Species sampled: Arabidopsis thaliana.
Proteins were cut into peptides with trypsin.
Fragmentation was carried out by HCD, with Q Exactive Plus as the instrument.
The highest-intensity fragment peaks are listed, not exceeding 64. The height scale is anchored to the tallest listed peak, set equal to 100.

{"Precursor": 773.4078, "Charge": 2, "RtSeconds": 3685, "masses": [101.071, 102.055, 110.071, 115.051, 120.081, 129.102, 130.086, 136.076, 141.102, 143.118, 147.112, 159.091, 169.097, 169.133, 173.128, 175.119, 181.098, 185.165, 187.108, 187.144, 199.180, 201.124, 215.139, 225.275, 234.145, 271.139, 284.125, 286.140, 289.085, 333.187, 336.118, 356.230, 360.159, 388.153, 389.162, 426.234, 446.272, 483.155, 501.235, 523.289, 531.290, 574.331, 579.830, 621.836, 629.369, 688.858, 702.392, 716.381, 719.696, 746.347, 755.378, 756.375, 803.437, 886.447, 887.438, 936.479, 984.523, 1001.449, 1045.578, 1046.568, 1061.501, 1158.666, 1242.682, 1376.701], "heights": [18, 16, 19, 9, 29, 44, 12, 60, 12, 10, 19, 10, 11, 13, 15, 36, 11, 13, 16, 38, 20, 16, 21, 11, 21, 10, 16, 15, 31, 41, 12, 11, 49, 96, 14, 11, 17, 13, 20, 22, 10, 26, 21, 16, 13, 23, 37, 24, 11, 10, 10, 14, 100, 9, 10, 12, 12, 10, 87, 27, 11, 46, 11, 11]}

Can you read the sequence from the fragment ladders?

The precursor at m/z 773.4078 with charge 2+ has a neutral mass of 1544.801 Da.

The y series is read from the C-terminus and starts from water plus a proton (19.018):
y1 175.119: +156.101 = R
y3 333.187: +158.068 = possibly A + S, or G + T
y4 446.272: +113.085 = L/I
y5 574.331: +128.059 = Q
y6 702.392: +128.061 = Q
y7 803.437: +101.045 = T
y ion 1045.578: +242.141 = possibly E + L/I, or K + N
y ion 1158.666: +113.088 = L/I
Mass difference, last y ion to MH+: 387.14 = residues left unassigned

For the b series, read from the N-terminus and start from a proton (1.007):
b ion 289.085: +288.078 = residues left unassigned
b ion 388.153: +99.068 = V
b ion 501.235: +113.082 = L/I

From these steps alone: (288.078 Da)VL(242.141 Da)TQQL(158.068 Da)R. L stands for leucine or isoleucine, which have the same mass.

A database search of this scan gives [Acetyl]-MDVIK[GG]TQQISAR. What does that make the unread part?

- [Acetyl]-MD: calculated 288.078, observed 288.078
- K[GG]: calculated 242.138, observed 242.141
- SA: calculated 158.069, observed 158.068
Total: 1544.798 Da calculated, 1544.801 Da from the precursor.

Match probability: 99%
Peak labels:
imm. Q	101.071
internal-IS-CO	173.128
y1	175.119
internal-IS	201.124
b2	289.085
y3	333.187
internal-IK[GG]	356.230
a3	360.159
b3	388.153
y4	446.272
b4	501.235
y8 2+	523.289
y5	574.331
y9 2+	579.830
y10 2+	629.369
y6	702.392
y7	803.437
y8	1045.578
y9	1158.666